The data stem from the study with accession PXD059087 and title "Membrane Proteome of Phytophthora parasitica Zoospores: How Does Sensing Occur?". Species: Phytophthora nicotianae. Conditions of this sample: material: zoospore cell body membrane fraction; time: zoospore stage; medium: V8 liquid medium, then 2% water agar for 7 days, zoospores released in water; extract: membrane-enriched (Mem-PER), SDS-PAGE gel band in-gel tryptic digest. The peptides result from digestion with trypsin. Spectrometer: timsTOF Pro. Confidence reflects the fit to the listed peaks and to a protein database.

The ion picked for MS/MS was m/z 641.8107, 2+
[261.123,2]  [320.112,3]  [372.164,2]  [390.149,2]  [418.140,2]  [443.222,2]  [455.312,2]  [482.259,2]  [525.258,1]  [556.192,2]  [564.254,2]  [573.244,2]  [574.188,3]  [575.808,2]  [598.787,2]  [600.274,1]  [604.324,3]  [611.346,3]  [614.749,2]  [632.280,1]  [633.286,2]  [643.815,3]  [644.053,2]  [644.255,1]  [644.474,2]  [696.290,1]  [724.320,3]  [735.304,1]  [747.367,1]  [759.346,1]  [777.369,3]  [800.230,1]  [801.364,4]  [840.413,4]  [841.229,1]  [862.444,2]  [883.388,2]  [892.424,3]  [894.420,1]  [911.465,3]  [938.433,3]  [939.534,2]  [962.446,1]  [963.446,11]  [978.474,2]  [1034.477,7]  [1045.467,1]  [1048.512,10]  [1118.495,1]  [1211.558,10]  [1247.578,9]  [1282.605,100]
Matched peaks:
  482.259 y4
  840.413 y7
  911.465 y8
  1048.512 y9
  1211.558 y10
  372.164 b3
  801.364 b7
  894.420 y8-NH3
  1118.495 b10-H2O
  633.286 prec-NH3²⁺
  1282.605 prec
Assignment: AYHAETQFSTK
Certainty: 99%
Modified residues: none
Chemical formula: C57H83N15O19
Mass error: +6.1 ppm
Residues the ladder does not order: E5-Q7, F8-K11